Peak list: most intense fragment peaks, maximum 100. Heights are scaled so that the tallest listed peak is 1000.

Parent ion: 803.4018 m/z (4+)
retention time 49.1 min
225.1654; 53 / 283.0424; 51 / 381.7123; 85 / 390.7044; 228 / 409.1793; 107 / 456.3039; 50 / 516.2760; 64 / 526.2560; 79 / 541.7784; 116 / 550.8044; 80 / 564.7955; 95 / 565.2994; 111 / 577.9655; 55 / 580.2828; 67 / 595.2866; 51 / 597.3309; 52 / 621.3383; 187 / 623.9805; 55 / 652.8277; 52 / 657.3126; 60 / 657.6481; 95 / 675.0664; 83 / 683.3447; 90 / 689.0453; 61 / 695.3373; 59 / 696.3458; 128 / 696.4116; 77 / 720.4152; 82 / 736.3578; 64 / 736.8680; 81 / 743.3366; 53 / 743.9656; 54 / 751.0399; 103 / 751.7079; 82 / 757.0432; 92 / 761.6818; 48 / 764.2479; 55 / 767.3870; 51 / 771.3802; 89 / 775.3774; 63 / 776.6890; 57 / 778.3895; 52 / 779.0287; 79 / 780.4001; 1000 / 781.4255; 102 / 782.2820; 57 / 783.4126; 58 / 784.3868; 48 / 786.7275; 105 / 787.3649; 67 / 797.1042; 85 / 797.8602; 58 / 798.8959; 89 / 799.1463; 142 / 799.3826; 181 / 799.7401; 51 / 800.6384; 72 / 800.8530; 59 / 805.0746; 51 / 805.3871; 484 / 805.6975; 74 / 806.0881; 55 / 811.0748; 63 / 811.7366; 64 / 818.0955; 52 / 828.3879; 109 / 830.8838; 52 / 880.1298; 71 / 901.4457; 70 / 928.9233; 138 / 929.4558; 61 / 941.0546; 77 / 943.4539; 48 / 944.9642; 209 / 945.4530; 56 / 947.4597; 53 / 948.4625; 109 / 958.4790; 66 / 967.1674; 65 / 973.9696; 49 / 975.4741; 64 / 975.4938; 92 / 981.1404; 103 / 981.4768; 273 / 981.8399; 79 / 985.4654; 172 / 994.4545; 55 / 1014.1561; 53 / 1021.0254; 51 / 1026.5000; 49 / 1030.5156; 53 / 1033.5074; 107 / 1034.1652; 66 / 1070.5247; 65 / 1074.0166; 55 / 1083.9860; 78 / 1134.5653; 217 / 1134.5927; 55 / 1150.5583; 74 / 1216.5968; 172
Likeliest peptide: LGVTSDDVKNVIIW[+15.9949]GNHSSTQYPDVNHAK
How sure: long shot
Alternative assignments: n/a
Peak identities: 780.40: y7; 981.48: y26+++ iso1; 390.70: y7++; 1134.57: b21++; 621.34: b12++; 799.38: y14++; 985.47: y17++; 799.15: parent-NH3++++; 928.92: y16++; 565.30: b11++ iso1; 1033.51: y18-NH3++; 981.14: y26+++; 564.80: b11++; 657.65: y17+++ iso1; 683.34: y6; 798.90: parent-H2O++++; 1070.52: b20++; 811.07: b22+++; 657.31: y17+++; 947.46: y25+++; 1014.16: y27+++; 943.45: y8

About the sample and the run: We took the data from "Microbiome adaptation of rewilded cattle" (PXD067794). Organism: Bos taurus. Recorded for this sample: material: feces; setting: rewilded free-ranging herd, forest and coastal foraging; extract: microbial cell protein, in-gel tryptic digest. For digestion, trypsin was used. Instrument | timsTOF Pro.